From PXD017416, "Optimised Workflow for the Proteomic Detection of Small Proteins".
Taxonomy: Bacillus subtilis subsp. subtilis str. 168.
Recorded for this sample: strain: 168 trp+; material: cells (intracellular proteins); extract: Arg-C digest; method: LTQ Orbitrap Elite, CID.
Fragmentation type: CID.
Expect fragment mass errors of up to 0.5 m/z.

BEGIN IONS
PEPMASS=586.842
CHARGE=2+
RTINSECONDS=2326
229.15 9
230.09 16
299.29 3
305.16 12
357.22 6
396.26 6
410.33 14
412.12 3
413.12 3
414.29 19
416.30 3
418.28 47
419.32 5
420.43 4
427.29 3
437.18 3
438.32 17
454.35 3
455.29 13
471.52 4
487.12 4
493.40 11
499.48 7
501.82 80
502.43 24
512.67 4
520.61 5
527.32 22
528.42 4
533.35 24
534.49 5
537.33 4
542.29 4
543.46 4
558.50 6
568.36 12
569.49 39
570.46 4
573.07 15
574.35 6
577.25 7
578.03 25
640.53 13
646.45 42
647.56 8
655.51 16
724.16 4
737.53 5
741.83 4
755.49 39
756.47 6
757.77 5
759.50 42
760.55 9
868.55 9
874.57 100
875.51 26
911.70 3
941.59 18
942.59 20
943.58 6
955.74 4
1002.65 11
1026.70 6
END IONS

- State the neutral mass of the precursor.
  1171.669 Da [(m/z − 1.00728) × 2].

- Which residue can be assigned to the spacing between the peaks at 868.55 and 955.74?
  The observed gap, 87.19, agrees with the residue mass of serine (S), 87.03.

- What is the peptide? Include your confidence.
  GLKDIIDISAK [99%]

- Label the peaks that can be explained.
  874.57 y8
501.82 y9^2
418.28 y4
646.45 y6
759.50 y7
755.49 b7
875.51 y8+i
578.03 precursor-H2O^2
533.35 y5
527.32 b5
414.29 b4
640.53 b6
305.16 y3
1002.65 y9
760.55 y7+i
868.55 b8
647.56 y6+i
756.47 b7+i
1026.70 b10
558.50 y10^2
396.26 b4-H2O
534.49 y5+i
419.32 y4+i
737.53 b7-H2O
528.42 b5+i
955.74 b9
299.29 b3

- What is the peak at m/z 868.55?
  mz=868.55; ion=b8; description=the first 8 residues (GLKDIIDI), charge 1+

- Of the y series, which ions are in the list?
  y3, y4, y5, y6, y7, y8, y9 and y10.

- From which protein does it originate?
  Anti-sigma-B factor antagonist (rsbV, P17903), residues 93 to 103.